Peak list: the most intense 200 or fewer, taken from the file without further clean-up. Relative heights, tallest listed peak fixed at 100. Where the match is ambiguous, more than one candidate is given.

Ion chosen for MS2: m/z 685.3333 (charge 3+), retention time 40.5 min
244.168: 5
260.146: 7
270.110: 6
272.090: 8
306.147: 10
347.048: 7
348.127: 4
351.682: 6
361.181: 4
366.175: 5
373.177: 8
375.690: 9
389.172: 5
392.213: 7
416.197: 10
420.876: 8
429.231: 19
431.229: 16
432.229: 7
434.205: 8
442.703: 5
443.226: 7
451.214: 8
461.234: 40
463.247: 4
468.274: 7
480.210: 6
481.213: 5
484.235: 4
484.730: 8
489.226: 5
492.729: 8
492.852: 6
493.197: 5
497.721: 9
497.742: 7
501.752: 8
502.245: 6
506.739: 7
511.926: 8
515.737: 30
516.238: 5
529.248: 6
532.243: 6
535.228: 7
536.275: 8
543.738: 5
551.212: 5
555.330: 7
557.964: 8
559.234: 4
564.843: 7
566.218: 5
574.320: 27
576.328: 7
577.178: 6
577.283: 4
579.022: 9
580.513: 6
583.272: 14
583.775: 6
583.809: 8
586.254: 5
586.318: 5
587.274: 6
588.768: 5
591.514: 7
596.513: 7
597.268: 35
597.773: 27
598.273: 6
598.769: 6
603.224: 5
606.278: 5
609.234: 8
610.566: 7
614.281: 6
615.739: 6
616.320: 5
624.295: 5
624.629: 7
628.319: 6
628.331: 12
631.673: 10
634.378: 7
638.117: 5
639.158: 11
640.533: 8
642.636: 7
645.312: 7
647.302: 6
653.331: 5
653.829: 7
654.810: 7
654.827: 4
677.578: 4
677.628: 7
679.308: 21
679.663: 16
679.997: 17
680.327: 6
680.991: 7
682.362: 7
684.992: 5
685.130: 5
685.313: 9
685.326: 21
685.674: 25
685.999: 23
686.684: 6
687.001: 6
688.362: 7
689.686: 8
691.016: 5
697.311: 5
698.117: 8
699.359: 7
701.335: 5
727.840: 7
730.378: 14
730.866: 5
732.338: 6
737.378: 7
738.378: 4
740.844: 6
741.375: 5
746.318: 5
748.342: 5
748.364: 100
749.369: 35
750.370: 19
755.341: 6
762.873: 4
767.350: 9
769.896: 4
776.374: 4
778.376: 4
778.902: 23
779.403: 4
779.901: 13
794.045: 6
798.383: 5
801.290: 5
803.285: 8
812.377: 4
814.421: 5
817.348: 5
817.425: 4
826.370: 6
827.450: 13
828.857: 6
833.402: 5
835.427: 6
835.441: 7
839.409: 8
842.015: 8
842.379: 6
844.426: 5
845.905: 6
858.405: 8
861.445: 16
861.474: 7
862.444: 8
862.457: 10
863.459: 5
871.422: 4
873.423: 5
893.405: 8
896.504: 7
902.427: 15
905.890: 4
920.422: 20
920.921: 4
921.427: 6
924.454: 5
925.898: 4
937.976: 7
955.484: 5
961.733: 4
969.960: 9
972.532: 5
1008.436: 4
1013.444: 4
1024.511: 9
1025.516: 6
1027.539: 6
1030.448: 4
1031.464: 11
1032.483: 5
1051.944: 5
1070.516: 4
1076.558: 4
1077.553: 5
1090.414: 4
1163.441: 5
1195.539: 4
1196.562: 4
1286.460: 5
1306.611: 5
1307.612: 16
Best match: KVDKN(deam)DEAEYIC(pam)IAENK
Estimated probability: 0.80
Could also be: none of these, 0.20
Annotation: 461.23 -> y4; 574.32 -> y5; 748.36 -> y6; 861.45 -> y7; 431.23 -> y7(2+); 1024.51 -> y8; 577.28 -> y9(2+); 586.32 -> b5; 451.21 -> b8(2+); 515.74 -> b9(2+); 597.27 -> b10(2+); 1306.61 -> b11; 443.23 -> y4-H2O; 366.18 -> y6-NH3(2+); 844.43 -> y7-NH3; 812.38 -> b7-H2O; 442.70 -> b8-NH3(2+); 1013.44 -> b9-NH3; 685.33 -> precursor(3+); 516.24 -> b9(2+) M+1; 597.77 -> b10(2+) M+1; 598.27 -> b10(2+) M+2; 598.77 -> b10(2+) M+3; 749.37 -> y6 M+1; 750.37 -> y6 M+2; 862.44 -> y7 M+1; 1025.52 -> y8 M+1

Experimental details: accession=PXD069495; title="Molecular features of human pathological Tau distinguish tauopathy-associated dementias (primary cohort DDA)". Biological source: Homo sapiens. Experimental condition: material: cerebral cortex; clinical group: chronic traumatic encephalopathy; extract: sarkosyl-insoluble fraction. Digestion was done with trypsin. Acquisition was done on timsTOF Pro.